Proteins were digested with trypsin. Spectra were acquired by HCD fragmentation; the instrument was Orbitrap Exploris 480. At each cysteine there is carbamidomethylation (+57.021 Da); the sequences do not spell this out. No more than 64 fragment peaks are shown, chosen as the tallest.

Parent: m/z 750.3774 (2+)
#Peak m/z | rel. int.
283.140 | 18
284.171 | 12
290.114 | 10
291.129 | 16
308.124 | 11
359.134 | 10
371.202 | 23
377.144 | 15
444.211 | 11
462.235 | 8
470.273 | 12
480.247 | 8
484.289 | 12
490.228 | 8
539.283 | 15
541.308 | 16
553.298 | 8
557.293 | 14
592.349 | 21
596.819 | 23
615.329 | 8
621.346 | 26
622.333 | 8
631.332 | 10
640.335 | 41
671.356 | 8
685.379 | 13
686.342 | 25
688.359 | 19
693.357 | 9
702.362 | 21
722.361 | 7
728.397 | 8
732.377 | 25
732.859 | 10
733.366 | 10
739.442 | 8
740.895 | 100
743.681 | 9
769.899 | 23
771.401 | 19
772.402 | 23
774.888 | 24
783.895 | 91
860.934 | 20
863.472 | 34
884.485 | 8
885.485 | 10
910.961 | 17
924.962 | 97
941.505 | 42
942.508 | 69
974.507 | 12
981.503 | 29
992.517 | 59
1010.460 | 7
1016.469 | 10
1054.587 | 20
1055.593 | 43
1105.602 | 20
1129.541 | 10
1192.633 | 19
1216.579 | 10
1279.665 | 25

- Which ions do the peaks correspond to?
  y2 +HK (284.171); y3 +S (371.202); y4 +L (484.289); y5 +H (621.346); y7 +LE (863.472); y8 +E (992.517); y9 +L (1105.602); y9^2 (553.298); y10 +S (1192.633); y10^2 (596.819); y11 +S (1279.665); y11^2 (640.335); b3 +GYS (308.124); b9 (1016.469); b10 +L (1129.541); b11 +S (1216.579); y6-18 (732.377); y6-17 (733.366); y8-18 (974.507); y11-18^2 (631.332); b3-18 (290.114); b4-18 (377.144); b5-18 (490.228)

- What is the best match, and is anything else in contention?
  GYSSLELEHLSHK (99%)

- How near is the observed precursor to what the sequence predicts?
  Calculated m/z: 750.3781; error: -0.9 ppm.